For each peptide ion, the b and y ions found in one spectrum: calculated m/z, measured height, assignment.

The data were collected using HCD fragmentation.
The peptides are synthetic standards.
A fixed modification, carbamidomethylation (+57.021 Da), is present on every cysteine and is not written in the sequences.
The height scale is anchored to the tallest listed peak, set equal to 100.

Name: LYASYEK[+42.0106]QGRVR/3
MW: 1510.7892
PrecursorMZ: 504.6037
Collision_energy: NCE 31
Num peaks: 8
175.119 4 y1
277.155 7 b2
393.241 4 y6^2
457.762 3 y7^2
539.294 6 y8^2
582.810 21 y9^2
618.328 100 y10^2
699.860 35 y11^2

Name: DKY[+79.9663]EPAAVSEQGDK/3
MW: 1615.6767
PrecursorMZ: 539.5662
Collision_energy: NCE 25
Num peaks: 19
147.113 6 y1
319.161 3 y3
332.151 3 y6^2
357.131 21 b5^2
381.685 14 y7^2
392.649 18 b6^2
428.168 22 b7^2
447.220 9 y4
477.702 13 b8^2
501.249 8 y10^2
576.262 13 y5
616.201 14 b4
663.294 100 y6
762.363 41 y7
784.291 28 b6
833.400 28 y8
855.328 49 b7
904.437 2 y9
954.397 6 b8

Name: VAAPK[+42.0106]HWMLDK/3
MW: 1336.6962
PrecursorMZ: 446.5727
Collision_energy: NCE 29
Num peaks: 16
147.113 12 y1
171.113 28 b2
242.150 2 b3
262.140 14 y2
339.203 6 b4
375.224 8 y3
415.205 1 y6^2
500.258 8 y7^2
506.264 7 y4
548.784 100 y8^2
584.303 37 y9^2
619.821 11 y10^2
692.344 10 y5
829.403 17 y6
999.508 7 y7
1096.561 12 y8

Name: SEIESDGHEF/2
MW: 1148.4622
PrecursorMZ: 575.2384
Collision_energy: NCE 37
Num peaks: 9
166.086 11 y1
217.082 100 b2
330.166 7 b3
432.188 19 y3
489.209 15 y4
604.236 10 y5
691.268 32 y6
820.311 25 y7
933.395 15 y8

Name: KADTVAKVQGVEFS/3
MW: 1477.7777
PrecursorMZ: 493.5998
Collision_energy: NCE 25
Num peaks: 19
106.050 55 y1
200.139 8 b2
253.118 34 y2
315.166 6 b3
382.161 3 y3
407.245 2 b8^2
416.214 3 b4
471.274 5 b9^2
499.785 8 b10^2
515.282 13 b5
549.319 18 b11^2
586.320 15 b6
613.841 100 b12^2
640.330 3 y12^2
687.375 41 b13^2
714.414 4 b7
813.483 3 b8
941.541 2 b9
998.563 1 b10

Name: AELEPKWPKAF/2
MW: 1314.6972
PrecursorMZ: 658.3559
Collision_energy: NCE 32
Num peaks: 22
166.086 26 y1
201.087 100 b2
237.123 17 y2
314.171 47 b3
365.218 9 y3
388.726 1 y6^2
437.253 26 y7^2
443.214 15 b4
462.271 60 y4
501.774 2 y8^2
558.316 9 y9^2
575.816 16 b10^2
622.837 4 y10^2
648.350 25 y5
668.361 4 b6
776.445 5 y6
854.441 22 b7
873.498 81 y7
951.493 5 b8
1002.541 11 y8
1079.588 2 b9
1115.625 12 y9

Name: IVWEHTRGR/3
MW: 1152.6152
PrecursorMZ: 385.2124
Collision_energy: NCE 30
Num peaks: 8
175.119 18 y1
213.160 3 b2
313.678 17 y5^2
378.199 12 y6^2
471.239 100 y7^2
489.289 2 y4
520.773 47 y8^2
626.348 2 y5

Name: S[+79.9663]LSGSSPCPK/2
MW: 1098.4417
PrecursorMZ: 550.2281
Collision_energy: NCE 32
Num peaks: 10
147.113 5 y1
244.166 21 y2
281.090 5 b2
368.122 2 b3
404.196 3 y3
501.249 100 y4
588.281 14 y5
675.313 11 y6
732.334 21 y7
819.367 22 y8